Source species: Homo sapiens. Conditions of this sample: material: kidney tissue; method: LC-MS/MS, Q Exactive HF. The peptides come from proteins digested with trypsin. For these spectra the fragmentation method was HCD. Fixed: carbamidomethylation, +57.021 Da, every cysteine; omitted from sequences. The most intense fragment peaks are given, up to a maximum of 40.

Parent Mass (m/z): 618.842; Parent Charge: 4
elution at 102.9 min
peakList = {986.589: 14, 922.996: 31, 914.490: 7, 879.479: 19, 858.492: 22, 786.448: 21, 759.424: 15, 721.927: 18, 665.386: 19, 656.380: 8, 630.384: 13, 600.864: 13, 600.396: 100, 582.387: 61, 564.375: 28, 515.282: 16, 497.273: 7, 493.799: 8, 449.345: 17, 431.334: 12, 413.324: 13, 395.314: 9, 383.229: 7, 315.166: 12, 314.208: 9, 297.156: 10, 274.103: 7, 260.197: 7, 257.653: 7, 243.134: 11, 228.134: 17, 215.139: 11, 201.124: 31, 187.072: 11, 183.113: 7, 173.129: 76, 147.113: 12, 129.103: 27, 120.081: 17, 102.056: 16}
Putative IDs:
* SILNSLSGEELETLKVELEQLK [firm, 99%]
PTMs: none; Intensity explained: 65%; Protein match: Protein FAM114A2 (FAM114A2, Q9NRY5); Position in protein: 266-287; Taxon: Homo sapiens; Observed mass: 2471.339 Da; Stretches of unproven order: S1-I2, N4-S5, G8-E9, T13-L14, L18-Q20
Fragment annotation:
- 102.06: imm E
- 129.10: y1-H2O+
- 147.11: y1+
- 173.13: a2+
- 183.11: b2-H2O+
- 187.07: int GE
- 201.12: b2+
- 215.14: int TL
- 228.13: int LN
- 243.13: int EL
- 260.20: y2+
- 274.10: int SGE
- 297.16: int LNS-H2O
- 314.21: b3+
- 315.17: int LNS
- 493.80: y8++
- 497.27: b5-H2O+
- 515.28: b5+
- 600.86: y10++
- 630.38: y5+
- 656.38: y11-H2O++
- 665.39: y11++
- 721.93: y12++
- 759.42: y6+
- 786.45: y13++
- 858.49: y7+
- 879.48: y15++
- 914.49: y16-NH3++
- 923.00: y16++
- 986.59: y8+